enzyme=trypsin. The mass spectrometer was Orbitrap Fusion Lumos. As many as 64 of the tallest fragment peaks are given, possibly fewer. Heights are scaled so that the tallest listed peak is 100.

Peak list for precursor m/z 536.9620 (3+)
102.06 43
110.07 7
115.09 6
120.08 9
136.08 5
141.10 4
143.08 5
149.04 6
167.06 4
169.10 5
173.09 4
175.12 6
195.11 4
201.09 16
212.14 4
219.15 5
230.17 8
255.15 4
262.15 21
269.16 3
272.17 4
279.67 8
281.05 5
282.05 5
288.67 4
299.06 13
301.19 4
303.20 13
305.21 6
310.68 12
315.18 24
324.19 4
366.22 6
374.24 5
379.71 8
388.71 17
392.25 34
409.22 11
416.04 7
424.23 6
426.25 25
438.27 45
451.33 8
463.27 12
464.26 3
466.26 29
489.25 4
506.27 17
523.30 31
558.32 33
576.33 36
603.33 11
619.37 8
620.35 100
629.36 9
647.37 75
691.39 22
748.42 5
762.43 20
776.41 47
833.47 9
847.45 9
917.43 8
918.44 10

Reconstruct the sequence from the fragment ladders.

Converting the precursor at m/z 536.9620 (3+) to neutral mass gives 1607.864 Da.

Start at 19.018 (water plus a proton) and follow the y series from the C-terminus:
y1 175.12: +156.10 = R
y2 272.17: +97.05 = P
y4 426.25: +154.08 = a gap that fits G + P (order open)
y5 523.30: +97.05 = P
y6 620.35: +97.05 = P
y7 691.39: +71.04 = A
y8 762.43: +71.04 = A
y9 833.47: +71.04 = A
Delta mass, final y ion to intact peptide (MH+): 775.40 = a gap of unknown composition

Reading from the N-terminal end, the b series starts at a proton (1.007):
b1 392.25: +391.24 = S with the terminal +304.21
b3 576.33: +184.08 = a gap that fits P + S (order open)
b4 647.37: +71.04 = A
b5 776.41: +129.04 = E
b6 847.45: +71.04 = A

Putting the steps together: [TMTpro]-S[184.08]AEAAAPP[154.08]PR. This is not a full sequence.

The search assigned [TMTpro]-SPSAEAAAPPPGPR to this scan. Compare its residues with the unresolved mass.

PS accounts for the 184.08 gap (calc. 184.085).
PG accounts for the 154.08 gap (calc. 154.074).
The peptide's calculated mass is 1607.859 Da.

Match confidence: 99%
Peak identities:
* 620.35 = y6
* 647.37 = b4
* 776.41 = b5
* 102.06 = E immonium
* 576.33 = b3
* 392.25 = b1
* 558.32 = b3-H2O
* 523.30 = y5
* 426.25 = y4
* 691.39 = y7
* 262.15 = y5^2
* 762.43 = y8
* 506.27 = y5-NH3
* 201.09 = AE internal
* 310.68 = y6^2
* 603.33 = y6-NH3
* 409.22 = y4-NH3
* 847.45 = b6
* 833.47 = y9
* 629.36 = b4-H2O
* 619.37 = a4
* 175.12 = y1
* 115.09 = AA-CO internal
* 305.21 = tag ion
* 169.10 = AP internal
* 748.42 = a5
* 143.08 = AA internal
* 272.17 = y2
* 255.15 = y2-NH3
* 195.11 = PP internal
* 173.09 = AE-CO internal
* 141.10 = AP-CO internal